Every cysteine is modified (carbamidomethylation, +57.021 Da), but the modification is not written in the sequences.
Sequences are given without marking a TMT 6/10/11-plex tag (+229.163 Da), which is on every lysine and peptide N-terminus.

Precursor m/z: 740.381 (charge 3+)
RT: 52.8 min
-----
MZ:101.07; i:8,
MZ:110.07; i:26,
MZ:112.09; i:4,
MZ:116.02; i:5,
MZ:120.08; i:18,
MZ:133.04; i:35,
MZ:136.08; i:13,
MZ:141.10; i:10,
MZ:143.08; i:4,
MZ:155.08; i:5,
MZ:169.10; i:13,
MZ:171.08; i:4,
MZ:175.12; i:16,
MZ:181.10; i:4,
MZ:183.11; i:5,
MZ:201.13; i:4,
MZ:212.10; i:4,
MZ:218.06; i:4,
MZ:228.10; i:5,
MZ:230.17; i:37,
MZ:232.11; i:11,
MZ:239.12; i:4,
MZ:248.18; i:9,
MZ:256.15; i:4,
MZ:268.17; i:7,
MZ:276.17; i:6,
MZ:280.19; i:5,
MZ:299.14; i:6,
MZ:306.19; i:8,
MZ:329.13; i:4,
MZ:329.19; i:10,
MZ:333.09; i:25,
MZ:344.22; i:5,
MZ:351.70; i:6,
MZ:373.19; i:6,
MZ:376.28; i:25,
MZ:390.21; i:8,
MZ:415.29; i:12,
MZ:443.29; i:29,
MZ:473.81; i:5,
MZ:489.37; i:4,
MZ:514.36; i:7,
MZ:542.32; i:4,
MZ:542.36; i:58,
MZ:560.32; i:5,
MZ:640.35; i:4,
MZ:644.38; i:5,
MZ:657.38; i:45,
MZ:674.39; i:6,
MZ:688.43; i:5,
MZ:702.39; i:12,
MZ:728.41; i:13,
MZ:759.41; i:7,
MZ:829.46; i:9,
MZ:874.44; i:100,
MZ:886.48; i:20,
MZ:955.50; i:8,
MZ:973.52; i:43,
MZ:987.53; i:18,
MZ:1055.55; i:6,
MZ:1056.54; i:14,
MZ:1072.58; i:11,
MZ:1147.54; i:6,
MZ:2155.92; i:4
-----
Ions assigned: 112.09 imm R-NH3, 133.04 imm C(cam), 141.10 internal-AP-CO, 169.10 internal-AP, 175.12 y1, 218.06 internal-CG, 230.17 whole tag, 268.17 internal-PAV, 276.17 y2, 329.19 y6²⁺, 333.09 internal-CGD, 344.22 b2, 373.19 y3-NH3, 390.21 y3, 415.29 a3, 443.29 b3, 514.36 a4, 542.36 b4, 560.32 y5, 640.35 y6-NH3, 657.38 y6, 674.39 a5, 702.39 b5, 728.41 y7, 759.41 b6, 829.46 y8, 874.44 b7, 886.48 y9, 955.50 y10-H2O, 973.52 y10, 987.53 b8, 1055.55 y11-NH3, 1072.58 y11
Proposed sequence: GGVVCGDLCVSGTAPAVNTR (99%)
PTMs: only the fixed ones
Calculated mass: 2218.1037 Da
Share of listed intensity explained: 72%
Source protein: Keratin, type II cuticular Hb6 (Krt86, P97861)
Observed mass: 2218.121 Da
Order not fixed by the main ion series: G1-G2, A16-V17

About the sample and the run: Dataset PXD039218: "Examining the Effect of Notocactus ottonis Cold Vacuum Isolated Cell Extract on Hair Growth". The sample: organism: Mus musculus; material: skin; treatment: vehicle (propylene glycol, ethanol, water); time: 1 week; fraction: 4. Proteins were subjected to digestion with trypsin. Instrument used: Q Exactive. Fragmentation used: HCD.